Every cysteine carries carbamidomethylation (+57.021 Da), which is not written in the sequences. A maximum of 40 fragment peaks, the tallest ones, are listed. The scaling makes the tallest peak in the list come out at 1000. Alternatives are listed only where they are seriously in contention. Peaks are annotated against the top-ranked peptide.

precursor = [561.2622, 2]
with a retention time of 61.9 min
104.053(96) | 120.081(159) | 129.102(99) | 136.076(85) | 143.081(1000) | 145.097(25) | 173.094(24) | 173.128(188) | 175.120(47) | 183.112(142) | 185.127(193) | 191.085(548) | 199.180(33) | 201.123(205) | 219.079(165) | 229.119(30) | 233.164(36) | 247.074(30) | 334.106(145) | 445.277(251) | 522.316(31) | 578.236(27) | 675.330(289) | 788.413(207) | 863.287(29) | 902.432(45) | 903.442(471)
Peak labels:
mz,ion
185.127,y1
445.277,y3
675.330,y5
788.413,y6
903.442,y7
219.079,b2
334.106,b3
191.085,a2
201.123,DI-CO internal
229.119,DI internal
247.074,MD internal
104.053,imm(M)
120.081,imm(F)
Suggested sequence: SMDIDDFIR[+10.0083]
Assignment confidence: confident
Lower-ranked matches: none close
Modified residues: a heavy SILAC label on R9
Species: Homo sapiens
Residues the ladder does not order: S1-M2, F7-I8

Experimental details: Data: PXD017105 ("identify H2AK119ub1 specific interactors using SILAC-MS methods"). Organism of origin: Homo sapiens. Sample details: strain: HEK293T; material: nuclear extract pull-down; extract: mononucleosome pull-down, in-gel digest; bait: H2AK119ub1 mononucleosome and unmodified H2A mononucleosome mixed. Digestion was done with trypsin. Mass spectrometer: Q Exactive. Fragmentation method: HCD.